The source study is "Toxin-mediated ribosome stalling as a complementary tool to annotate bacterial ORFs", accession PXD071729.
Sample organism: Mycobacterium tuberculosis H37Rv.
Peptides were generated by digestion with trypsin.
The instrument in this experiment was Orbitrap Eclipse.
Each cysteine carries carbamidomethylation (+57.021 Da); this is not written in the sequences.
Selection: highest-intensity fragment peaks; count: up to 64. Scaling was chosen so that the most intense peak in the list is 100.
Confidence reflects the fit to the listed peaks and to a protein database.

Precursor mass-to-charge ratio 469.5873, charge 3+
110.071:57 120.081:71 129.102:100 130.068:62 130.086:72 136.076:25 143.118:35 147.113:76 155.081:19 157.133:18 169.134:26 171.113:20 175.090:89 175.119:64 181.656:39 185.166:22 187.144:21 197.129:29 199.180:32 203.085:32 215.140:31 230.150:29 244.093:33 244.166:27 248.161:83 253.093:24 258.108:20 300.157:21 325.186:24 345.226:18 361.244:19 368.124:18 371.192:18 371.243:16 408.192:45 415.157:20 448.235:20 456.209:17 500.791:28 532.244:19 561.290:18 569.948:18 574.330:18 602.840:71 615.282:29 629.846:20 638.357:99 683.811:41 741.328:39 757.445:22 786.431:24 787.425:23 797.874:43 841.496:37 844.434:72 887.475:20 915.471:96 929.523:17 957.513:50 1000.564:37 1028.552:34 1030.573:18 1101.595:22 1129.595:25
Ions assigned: y1 = 147.11 | y2 = 248.16 | y3 = 361.24 | y7 = 757.45 | y9²⁺ = 500.79 | y10²⁺ = 574.33 | y11²⁺ = 602.84 | y12²⁺ = 638.36 | b2 = 203.09 | y1-H2O = 129.10 | y1-NH3 = 130.09 | y2-H2O = 230.15 | y12-NH3²⁺ = 629.85 | a2 = 175.09 | internal GIE = 300.16 | immonium F = 120.08
Sequence: MAGFSRPGIELTK, high, 99%
Modifications: none
Elemental formula: C62H103N17O18S
Monoisotopic mass: 1405.7388 Da
Precursor mass error: +0.9 ppm
Explained intensity: 36%
Bonds covered: 8 of 12
Protein match: Probable enoyl-CoA hydratase EchA12 (echA12, P9WNN7)
Position in protein: 221-233
Stretches of unproven order: S5-R6, P7-E10